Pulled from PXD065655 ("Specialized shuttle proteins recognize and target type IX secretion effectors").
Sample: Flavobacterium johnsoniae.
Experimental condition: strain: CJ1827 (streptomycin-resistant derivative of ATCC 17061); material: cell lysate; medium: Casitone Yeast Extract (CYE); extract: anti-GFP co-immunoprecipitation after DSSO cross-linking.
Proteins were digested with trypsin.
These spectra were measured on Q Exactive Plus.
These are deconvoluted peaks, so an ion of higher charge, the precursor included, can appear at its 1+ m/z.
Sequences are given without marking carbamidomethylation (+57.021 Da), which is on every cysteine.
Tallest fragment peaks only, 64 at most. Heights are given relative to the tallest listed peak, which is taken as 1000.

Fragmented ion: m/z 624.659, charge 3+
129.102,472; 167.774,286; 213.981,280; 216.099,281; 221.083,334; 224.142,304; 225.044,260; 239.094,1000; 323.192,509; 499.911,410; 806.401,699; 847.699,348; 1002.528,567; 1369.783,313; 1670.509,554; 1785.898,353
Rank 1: TNNANNKLPVAEM[+15.9949]VVNK - low
Neutral mass: 1870.955 Da
Fragment matches:
y7 806.401
y9 1002.528
b2 216.099
y1-H2O 129.102